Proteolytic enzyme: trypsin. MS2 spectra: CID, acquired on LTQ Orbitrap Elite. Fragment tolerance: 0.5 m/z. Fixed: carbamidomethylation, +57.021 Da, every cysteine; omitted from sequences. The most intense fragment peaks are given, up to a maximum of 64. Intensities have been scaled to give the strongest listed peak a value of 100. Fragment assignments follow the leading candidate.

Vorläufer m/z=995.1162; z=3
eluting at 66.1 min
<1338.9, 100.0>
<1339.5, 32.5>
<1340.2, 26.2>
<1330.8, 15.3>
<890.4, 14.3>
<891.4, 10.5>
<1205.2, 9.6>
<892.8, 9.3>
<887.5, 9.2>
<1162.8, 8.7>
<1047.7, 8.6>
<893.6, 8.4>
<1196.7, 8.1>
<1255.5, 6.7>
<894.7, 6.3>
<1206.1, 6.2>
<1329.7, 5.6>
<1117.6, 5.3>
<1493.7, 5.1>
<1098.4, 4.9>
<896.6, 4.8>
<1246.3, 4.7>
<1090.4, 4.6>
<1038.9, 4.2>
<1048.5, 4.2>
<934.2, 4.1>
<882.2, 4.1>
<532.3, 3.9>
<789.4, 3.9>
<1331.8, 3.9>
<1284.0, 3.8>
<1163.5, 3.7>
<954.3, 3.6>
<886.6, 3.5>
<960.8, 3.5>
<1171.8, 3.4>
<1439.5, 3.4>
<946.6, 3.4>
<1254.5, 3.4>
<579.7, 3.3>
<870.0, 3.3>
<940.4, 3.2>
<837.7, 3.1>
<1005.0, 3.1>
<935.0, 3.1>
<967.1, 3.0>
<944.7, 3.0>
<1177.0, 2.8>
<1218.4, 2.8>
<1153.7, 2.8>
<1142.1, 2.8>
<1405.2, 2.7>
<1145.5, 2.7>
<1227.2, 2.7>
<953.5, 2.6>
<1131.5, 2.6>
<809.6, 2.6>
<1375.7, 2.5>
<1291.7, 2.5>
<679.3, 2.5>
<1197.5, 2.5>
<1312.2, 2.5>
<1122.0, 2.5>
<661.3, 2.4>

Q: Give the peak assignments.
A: 1338.9 -> y23++, 1339.5 -> b23-NH3++, 890.4 -> y7, 891.4 -> y7 iso1, 1205.2 -> y20++, 892.8 -> y23+++, 1047.7 -> b18++, 1196.7 -> b10 or y20-NH3++, 1117.6 -> y9, 1493.7 -> b13, 532.3 -> y4, 789.4 -> y6, 1405.2 -> b24++, 1375.7 -> y11, 661.3 -> y5

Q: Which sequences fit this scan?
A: FCPAVLCHPNSPLDEENLTQENQDR
Estimated probability: 0.99
Other candidates: none found

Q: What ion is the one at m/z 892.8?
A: mz=892.8; ion=y23+++; description=the last 23 residues (PAVLCHPNSPLDEENLTQENQDR), charge 3+

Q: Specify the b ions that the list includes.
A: b13, b18 and b24.